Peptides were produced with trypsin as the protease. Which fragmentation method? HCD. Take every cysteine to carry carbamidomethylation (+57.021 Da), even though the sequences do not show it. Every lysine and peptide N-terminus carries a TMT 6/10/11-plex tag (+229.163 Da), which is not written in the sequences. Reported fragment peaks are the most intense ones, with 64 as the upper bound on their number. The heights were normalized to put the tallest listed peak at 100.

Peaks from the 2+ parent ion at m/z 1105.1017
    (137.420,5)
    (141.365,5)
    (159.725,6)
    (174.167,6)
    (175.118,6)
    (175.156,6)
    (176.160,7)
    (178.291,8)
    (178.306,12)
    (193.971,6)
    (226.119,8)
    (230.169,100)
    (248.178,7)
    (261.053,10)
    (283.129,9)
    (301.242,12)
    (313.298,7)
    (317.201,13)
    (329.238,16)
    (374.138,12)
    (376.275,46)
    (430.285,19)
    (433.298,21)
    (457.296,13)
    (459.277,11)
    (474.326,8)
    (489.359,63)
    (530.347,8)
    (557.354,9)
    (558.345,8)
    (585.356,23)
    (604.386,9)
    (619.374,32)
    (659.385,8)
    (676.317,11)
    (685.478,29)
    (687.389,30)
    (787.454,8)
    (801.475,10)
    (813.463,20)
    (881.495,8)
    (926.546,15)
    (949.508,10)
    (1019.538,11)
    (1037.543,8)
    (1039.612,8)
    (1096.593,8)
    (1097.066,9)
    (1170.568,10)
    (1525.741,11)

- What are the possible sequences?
  VQQVELICEYNDLK
ID confidence: very high
Other possibilities: nothing close

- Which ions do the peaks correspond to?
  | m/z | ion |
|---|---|
| 230.169 | whole tag |
| 301.242 | a1 |
| 329.238 | b1 |
| 376.275 | y1 |
| 457.296 | b2 |
| 489.359 | y2 |
| 557.354 | a3 |
| 585.356 | b3 |
| 604.386 | y3 |
| 813.463 | b5 |
| 881.495 | y5 |
| 926.546 | b6 |
| 1096.593 | prec-NH3(2+) |
| 1170.568 | y7 |